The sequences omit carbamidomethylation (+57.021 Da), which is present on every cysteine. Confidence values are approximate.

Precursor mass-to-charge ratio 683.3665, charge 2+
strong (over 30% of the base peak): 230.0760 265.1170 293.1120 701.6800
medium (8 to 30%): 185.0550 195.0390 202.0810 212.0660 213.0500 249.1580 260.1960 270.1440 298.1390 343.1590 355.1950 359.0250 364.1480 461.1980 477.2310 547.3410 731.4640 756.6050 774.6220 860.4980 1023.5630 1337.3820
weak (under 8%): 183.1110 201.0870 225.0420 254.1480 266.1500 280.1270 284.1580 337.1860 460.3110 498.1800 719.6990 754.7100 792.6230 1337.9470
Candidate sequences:
#1 DNLYEAISTVLK (confident, 99%)
Error: -0.2 ppm
Backbone bonds with an ion: 7 of 11
From protein: Large ribosomal subunit protein uL1 (MGAL_10B054213, A0A8B6CGB4)
Position in protein: 178-189
Ion assignments:
| m/z | ion |
|---|---|
| 260.20 | y2 |
| 460.31 | y4 |
| 547.34 | y5 |
| 731.46 | y7 |
| 860.50 | y8 |
| 1023.56 | y9 |
| 230.08 | b2 |
| 343.16 | b3 |
| 212.07 | b2-H2O |
| 213.05 | b2-NH3 |
| 202.08 | a2 |
| 364.15 | YEA internal |
| 477.23 | LYEA internal |

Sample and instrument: Origin (species): Mytilus galloprovincialis. Experimental condition: material: digestive gland. The digestion used trypsin. Which instrument? LTQ Orbitrap Velos.